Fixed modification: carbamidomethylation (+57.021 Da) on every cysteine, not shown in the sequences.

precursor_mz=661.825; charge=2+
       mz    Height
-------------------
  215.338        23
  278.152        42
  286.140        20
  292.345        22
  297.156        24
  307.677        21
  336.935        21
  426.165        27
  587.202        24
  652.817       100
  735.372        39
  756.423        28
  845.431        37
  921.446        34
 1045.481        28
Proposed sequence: EGSKWTDQIMK (0.90)
Molecular formula: C57H91N15O19S | Calculated mass: 1321.6336 Da | Matched intensity: 50% | Cleavages seen: 3 of 10 | Protein: NADH dehydrogenase [ubiquinone] flavoprotein 1, mitochondrial (CTHT_0040970, G0SA46) | Residues: 413-423 | Observed mass: 1321.635 Da | Order taken from the database: E1-K4, T6-I9, M10-K11
Identified fragments:
* 278.15 = y2
* 652.82 = precursor-H2O++
* 735.37 = y6
* 921.45 = y7
* 1045.48 = b9

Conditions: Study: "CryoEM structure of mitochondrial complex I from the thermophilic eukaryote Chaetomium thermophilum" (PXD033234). Species sampled: Thermochaetoides thermophila. Mitochondrial complex I was purified from the thermophilic fungus Chaetomium thermophilum for a cryo-EM structure study. A single proteomic run checks the protein composition of the purified complex. Recorded for this sample: material: purified mitochondrial complex I. Digested with trypsin. Mass spectrometer Orbitrap Fusion Lumos, fragmentation HCD.